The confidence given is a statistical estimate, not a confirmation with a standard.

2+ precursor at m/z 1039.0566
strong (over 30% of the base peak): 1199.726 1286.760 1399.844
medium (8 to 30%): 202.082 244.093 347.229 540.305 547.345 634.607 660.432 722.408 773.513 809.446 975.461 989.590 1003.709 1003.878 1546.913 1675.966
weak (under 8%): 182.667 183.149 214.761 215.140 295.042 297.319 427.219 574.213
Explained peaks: y3+ at 347.229, y5+ at 547.345, y6+ at 660.432, y7+ at 773.513, y9+ at 989.590, y11+ at 1199.726, y12+ at 1286.760, y13+ at 1399.844, y14+ at 1546.913, y15+ at 1675.966, int. SN at 202.082, int. NE at 244.093, int. PISE at 427.219, int. PISEI at 540.305
Rank 1: ASNEEFLSPISEILSISLK, 0.99
PTMs: none
Molecular formula: C93H153N21O32
Mass error: -0.2 ppm
Intensity explained: 77%
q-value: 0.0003
Species: Saccharomyces cerevisiae
Neutral mass: 2076.099 Da
Residues whose order the peaks leave open: A1-E4, P9-I10, S11-E12, S15-I16, S17-K19

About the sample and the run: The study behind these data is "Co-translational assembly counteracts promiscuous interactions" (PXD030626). The sample originates from Saccharomyces cerevisiae. Conditions of this sample: material: affinity pull-down eluate. The digest was prepared with trypsin. Acquisition instrument: Orbitrap Fusion Lumos. Multiply charged fragments may be listed at their singly charged m/z, since the data were charge-deconvoluted.